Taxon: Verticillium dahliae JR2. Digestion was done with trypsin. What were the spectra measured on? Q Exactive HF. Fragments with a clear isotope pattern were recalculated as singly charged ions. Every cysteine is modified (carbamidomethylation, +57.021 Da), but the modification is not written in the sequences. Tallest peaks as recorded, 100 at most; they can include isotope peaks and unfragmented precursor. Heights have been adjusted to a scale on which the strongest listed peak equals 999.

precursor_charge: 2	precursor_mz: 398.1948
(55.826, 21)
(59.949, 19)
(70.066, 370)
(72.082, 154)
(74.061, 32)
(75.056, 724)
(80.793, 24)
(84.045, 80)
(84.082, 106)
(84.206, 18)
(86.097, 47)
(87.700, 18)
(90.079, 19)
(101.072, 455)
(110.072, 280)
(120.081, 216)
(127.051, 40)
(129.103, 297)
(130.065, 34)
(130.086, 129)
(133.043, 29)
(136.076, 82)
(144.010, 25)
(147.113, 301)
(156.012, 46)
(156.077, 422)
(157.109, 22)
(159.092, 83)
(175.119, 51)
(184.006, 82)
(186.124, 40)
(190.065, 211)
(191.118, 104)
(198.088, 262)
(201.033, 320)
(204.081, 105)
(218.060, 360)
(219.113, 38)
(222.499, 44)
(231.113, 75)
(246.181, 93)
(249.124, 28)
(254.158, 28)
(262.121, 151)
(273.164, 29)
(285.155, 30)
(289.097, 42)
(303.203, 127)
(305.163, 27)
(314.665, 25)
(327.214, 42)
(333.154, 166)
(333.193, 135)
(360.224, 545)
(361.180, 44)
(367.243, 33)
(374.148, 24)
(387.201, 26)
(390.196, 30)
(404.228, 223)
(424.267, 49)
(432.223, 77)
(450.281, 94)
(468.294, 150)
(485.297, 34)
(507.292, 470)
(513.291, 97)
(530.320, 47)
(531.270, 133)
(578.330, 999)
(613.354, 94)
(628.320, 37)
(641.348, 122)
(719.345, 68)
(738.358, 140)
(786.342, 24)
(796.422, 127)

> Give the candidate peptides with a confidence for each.
GCAFGGVK (prob. 0.99)

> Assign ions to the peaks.
72.082 [imm. V] | 84.082 [imm. K-NH3] | 120.081 [imm. F] | 129.103 [y1-H2O] | 130.086 [y1-NH3] | 133.043 [imm. C(cam)] | 147.113 [y1] | 190.065 [a2] | 218.060 [b2] | 246.181 [y2] | 262.121 [int FGG] | 289.097 [b3] | 303.203 [y3] | 333.154 [int AFGG] | 360.224 [y4] | 507.292 [y5] | 578.330 [y6] | 738.358 [y7]

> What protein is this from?
S-(hydroxymethyl)glutathione dehydrogenase (BJF96_g2652, A0A2J8FS23), residues 321 to 328.